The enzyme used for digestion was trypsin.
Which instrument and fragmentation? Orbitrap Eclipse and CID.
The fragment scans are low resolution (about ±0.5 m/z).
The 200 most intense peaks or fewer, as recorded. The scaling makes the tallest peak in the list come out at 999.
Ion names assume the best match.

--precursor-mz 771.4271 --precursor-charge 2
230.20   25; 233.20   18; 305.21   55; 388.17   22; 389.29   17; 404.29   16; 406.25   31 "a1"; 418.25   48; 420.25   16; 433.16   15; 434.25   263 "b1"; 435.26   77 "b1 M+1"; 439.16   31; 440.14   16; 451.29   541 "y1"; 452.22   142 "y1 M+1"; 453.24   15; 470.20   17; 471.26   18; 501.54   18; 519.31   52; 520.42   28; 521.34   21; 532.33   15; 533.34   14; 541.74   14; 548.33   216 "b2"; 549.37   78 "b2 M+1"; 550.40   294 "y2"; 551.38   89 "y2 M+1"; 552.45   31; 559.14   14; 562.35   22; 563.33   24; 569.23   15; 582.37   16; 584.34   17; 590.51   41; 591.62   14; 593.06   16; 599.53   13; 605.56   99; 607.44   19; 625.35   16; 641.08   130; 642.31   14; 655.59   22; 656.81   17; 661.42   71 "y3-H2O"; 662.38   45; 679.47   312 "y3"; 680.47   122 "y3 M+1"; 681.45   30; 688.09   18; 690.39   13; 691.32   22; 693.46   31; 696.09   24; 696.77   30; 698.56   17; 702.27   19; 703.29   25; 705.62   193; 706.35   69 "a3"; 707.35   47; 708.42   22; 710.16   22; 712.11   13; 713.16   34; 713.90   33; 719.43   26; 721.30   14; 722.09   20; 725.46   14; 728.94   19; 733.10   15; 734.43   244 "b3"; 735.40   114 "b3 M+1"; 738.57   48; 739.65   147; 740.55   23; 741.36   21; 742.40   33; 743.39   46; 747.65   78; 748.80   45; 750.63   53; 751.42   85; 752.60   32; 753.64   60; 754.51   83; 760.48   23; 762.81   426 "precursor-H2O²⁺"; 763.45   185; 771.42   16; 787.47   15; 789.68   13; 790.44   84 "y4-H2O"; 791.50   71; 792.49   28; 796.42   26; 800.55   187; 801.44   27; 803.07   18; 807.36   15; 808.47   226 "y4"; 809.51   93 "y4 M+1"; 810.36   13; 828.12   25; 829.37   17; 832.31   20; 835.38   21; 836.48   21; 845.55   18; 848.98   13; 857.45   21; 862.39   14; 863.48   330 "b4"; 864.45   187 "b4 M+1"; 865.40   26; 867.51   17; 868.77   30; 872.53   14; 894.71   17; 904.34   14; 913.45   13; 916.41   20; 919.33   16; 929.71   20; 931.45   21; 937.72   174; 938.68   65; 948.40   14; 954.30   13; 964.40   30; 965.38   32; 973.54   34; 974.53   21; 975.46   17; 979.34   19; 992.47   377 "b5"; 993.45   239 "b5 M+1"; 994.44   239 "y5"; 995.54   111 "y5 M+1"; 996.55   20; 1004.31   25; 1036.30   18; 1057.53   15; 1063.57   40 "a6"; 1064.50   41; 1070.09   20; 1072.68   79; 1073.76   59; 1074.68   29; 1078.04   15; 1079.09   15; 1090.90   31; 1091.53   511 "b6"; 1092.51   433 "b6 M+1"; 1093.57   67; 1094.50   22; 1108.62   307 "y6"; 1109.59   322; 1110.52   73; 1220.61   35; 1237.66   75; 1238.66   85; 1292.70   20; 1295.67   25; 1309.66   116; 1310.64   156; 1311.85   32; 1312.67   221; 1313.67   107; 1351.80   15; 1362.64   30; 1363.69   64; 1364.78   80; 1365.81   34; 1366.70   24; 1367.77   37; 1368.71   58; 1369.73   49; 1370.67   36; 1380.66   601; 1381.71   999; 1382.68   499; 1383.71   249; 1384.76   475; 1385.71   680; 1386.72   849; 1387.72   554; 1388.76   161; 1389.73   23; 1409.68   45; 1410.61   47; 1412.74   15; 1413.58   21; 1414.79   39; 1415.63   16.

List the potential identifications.
(tmtpro)-ENWEEVK(tmtpro) - almost certain